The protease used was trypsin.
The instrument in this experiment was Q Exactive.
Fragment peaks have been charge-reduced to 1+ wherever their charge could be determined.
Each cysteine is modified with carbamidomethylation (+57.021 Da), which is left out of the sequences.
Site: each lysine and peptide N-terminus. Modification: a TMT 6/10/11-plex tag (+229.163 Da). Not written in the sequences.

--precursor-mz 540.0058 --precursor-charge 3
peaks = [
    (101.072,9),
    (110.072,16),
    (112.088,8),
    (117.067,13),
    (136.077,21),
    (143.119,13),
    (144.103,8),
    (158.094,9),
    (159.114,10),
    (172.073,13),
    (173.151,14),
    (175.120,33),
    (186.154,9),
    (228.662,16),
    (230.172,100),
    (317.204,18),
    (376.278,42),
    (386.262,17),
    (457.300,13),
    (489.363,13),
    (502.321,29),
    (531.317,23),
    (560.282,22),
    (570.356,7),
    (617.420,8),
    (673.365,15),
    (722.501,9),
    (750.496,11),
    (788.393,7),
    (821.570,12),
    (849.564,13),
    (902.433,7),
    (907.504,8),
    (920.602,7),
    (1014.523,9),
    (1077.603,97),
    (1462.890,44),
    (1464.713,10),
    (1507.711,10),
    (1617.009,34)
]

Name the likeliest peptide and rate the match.
#1 KYVAQGHK (very high)

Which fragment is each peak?
230.172 → tag ion
376.278 → y1+
136.077 → imm(Y)
110.072 → imm(H)
849.564 → b3+
821.570 → a3+
750.496 → b2+
722.501 → a2+
101.072 → imm(Q)
570.356 → y3+
920.602 → b4+

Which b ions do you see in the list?
b2, b3 and b4.

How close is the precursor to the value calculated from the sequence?
Expected m/z 540.0063; deviation -0.9 ppm.